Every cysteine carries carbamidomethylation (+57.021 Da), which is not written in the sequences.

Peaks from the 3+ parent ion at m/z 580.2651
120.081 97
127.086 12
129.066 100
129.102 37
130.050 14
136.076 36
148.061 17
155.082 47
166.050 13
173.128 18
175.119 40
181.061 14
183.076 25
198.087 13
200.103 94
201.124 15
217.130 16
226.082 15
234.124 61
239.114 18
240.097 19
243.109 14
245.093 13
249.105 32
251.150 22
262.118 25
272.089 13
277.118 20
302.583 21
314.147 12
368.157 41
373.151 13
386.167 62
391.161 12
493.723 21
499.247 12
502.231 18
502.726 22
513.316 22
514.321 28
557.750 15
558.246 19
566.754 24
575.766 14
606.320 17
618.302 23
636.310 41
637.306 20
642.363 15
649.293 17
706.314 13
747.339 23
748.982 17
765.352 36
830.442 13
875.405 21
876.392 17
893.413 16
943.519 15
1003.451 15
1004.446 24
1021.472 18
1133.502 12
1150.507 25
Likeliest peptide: GAAQNFEQQEHLHTE, 0.99
Modifications: none
Monoisotopic mass: 1737.7707 Da
Error: +1.6 ppm
Explained intensity: 64%
Backbone bonds with an ion: 13 of 14
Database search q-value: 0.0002
Source protein: Serine/threonine-protein kinase ROP18 (ROP18, Q2PAY2)
Species: Toxoplasma gondii
Neutral mass: 1737.773 Da
Annotated peaks:
mz,ion
129.066,b(2)
120.081,imm(F)
200.103,b(3)
386.167,y(3)
234.124,internal NF-CO
636.310,y(5)
368.157,y(3)-H2O
765.352,y(6)
249.105,y(2)
1150.507,y(9)
262.118,internal NF
566.754,y(9)-H2O++
1004.446,y(8)-NH3
747.339,y(6)-H2O
618.302,y(5)-H2O
502.726,y(8)-NH3++
251.150,internal HL
875.405,y(7)-H2O
277.118,internal FE
1021.472,y(8)
502.231,y(8)-H2O++
239.114,internal HT
876.392,y(7)-NH3
649.293,y(10)++
148.061,y(1)
893.413,y(7)
1003.451,y(8)-H2O
575.766,y(9)++
130.050,y(1)-H2O
243.109,internal QN
706.314,y(11)++
373.151,internal NFE-H2O
314.147,internal AQN
499.247,y(4)
391.161,internal NFE

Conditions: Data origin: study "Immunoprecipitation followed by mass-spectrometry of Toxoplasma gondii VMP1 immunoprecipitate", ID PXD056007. Sample source (organism): Toxoplasma gondii RH. Sample conditions: strain: RH TIR1; material: tachyzoites grown in human foreskin fibroblasts; genotype: parental (RHTIR1); treatment: no auxin (IAA); time: 48 h post-infection; extract: anti-HA immunoprecipitate. The peptides come from proteins digested with trypsin. Precursors were fragmented using HCD; instrument: Q Exactive HF.